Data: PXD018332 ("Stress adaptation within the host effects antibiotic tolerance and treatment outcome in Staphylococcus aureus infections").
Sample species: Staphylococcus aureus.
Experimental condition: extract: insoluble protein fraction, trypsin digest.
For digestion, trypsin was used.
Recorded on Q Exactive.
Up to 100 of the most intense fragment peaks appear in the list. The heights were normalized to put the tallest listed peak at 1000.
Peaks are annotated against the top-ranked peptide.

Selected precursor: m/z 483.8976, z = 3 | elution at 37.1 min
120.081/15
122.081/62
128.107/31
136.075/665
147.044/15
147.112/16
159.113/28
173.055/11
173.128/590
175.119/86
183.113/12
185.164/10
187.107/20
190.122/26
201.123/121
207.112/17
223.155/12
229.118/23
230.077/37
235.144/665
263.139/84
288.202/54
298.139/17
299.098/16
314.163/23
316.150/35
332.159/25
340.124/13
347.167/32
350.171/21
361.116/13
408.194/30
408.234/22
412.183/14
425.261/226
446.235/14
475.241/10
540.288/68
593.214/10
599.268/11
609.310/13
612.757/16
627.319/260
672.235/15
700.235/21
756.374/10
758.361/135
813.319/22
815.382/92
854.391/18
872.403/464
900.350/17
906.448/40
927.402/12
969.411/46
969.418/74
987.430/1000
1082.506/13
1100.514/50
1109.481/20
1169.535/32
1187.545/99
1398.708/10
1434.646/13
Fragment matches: 136.075: imm Y, 159.113: internal-VS-CO, 173.055: internal-DG, 173.128: internal-SI-CO, 175.119: y1, 183.113: internal-SI-H2O, 187.107: internal-VS, 201.123: internal-SI, 229.118: internal-ID, 230.077: internal-DGG, 235.144: a2, 263.139: b2, 288.202: y2, 298.139: internal-SID-H2O, 314.163: y5^2, 316.150: internal-SID, 332.159: b3-H2O, 340.124: internal-SDH, 350.171: b3, 361.116: internal-DGGM, 408.194: y7^2, 408.234: y3-NH3, 425.261: y3, 540.288: y4, 609.310: y5-H2O, 627.319: y5, 758.361: y6, 815.382: y7, 854.391: y8-H2O, 872.403: y8, 969.418: y9-H2O, 987.430: y9, 1082.506: y10-H2O, 1100.514: y10, 1169.535: y11-H2O, 1187.545: y11
Best match: YVSIDGGMSDHIR (confidence 99%)
Modified residues: none | Explained intensity: 90% | Bonds covered: 11 of 12 | Residues the ladder does not order: Y1-V2